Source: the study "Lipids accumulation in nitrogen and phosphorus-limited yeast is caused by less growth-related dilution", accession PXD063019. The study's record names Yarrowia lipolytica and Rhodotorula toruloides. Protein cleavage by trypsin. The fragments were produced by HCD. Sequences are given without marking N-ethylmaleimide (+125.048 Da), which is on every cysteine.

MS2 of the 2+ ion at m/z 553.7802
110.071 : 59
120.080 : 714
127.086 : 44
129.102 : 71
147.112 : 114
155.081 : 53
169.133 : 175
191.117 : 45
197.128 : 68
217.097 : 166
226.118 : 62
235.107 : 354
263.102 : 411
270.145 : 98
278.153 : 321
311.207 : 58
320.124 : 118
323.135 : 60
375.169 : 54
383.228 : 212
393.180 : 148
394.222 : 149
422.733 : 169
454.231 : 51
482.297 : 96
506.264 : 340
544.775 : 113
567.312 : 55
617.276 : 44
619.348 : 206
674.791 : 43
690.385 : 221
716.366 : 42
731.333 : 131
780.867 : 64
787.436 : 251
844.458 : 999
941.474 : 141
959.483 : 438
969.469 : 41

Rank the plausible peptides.
FDGPAILDMK
Certainty: almost certain

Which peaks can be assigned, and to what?
120.08: imm. F
127.09: internal GP-CO
129.10: y(1)-H2O
147.11: y(1)
155.08: internal GP
226.12: internal GPA
235.11: a(2)
263.10: b(2)
278.15: y(2)
320.12: b(3)
375.17: y(3)-H2O
393.18: y(3)
394.22: y(7)++
422.73: y(8)++
506.26: y(4)
544.78: parent-H2O++
619.35: y(5)
690.39: y(6)
787.44: y(7)
844.46: y(8)
941.47: y(9)-H2O
959.48: y(9)

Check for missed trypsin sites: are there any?
No, none.

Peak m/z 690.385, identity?
m/z 690.385 is y(6): the last 6 residues (AILDMK), charge 1+.

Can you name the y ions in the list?
y1, y2, y3, y4, y5, y6, y7, y8 and y9.

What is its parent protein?
methylated diphthine methylhydrolase (AAT19DRAFT_16680, A0A2T0A496, Rhodotorula toruloides), residues 151 to 160; it is shared, with other genes numbering 3.